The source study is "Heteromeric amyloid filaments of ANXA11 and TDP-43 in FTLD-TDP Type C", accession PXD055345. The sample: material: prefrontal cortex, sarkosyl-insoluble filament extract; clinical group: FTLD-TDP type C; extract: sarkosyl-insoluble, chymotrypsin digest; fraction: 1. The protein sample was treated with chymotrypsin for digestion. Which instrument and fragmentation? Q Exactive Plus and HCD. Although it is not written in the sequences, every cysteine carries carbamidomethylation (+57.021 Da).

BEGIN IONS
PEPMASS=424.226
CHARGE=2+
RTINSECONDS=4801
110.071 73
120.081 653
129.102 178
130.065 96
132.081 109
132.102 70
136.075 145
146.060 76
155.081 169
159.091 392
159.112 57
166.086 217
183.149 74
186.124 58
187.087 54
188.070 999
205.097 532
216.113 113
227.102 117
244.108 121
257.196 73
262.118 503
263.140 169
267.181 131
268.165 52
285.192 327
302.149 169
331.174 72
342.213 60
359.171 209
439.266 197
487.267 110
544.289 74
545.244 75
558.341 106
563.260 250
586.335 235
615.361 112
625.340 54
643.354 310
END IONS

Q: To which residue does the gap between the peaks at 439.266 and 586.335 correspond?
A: Measured gap 147.069 versus residue mass 147.068: a match to phenylalanine (F).

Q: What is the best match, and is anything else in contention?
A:
1. KGVPGFGW: 99%

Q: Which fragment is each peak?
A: imm F 120.08, y1 205.10, y2 262.12, imm W 159.09, b3 285.19, b7 643.35, y5 563.26, b6 586.34, PGFG internal 359.17, b5 439.27, PG internal 155.08, PGF internal 302.15, b3-H2O 267.18, y2-H2O 244.11, a7 615.36, a6 558.34, a3 257.20, b2 186.12, y1-H2O 187.09, b7-H2O 625.34, b3-NH3 268.17

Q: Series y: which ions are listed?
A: y1, y2 and y5.